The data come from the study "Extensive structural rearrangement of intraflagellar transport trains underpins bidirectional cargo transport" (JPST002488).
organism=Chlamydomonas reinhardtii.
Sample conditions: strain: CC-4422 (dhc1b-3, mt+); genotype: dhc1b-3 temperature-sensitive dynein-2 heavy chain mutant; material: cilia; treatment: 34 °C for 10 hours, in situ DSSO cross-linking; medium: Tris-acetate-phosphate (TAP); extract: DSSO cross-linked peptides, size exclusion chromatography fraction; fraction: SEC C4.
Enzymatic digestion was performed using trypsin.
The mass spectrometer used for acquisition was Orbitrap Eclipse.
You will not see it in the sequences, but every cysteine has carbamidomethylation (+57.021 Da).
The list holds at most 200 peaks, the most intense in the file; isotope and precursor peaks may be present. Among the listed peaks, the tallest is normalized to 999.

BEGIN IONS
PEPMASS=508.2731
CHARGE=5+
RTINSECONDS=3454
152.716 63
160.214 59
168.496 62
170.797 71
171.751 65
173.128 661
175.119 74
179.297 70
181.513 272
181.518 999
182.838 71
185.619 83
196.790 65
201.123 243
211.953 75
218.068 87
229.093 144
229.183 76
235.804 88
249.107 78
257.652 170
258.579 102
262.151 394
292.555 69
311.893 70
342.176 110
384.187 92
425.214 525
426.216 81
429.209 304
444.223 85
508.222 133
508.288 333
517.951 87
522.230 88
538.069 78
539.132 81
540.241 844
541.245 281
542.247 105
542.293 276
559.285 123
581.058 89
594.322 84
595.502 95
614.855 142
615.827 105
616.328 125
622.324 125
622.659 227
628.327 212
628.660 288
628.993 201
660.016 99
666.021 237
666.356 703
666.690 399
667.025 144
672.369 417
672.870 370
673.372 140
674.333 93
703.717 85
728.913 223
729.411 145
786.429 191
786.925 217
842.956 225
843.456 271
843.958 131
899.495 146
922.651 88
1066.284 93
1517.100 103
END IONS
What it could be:
- SLNNIIDDVKRKPYDLLDYSR (90%)
Modifications: none
Chemical formula: C112H181N31O36
Bonds covered: 8 of 20
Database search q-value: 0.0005
Order taken from the database: S1-L2, D7-L17
Annotation: 540.241 -> y4, 173.128 -> a2, 425.214 -> y3, 262.151 -> y2, 429.209 -> b4, 628.660 -> y15^3 13C, 541.245 -> y4 13C, 542.293 -> b5, 201.123 -> b2, 666.021 -> y16^3, 628.327 -> y15^3, 628.993 -> y15^3 13C2, 342.176 -> int. LNN, 542.247 -> y4 13C2, 522.230 -> y4-H2O, 703.717 -> y17^3, 426.216 -> y3 13C, 175.119 -> y1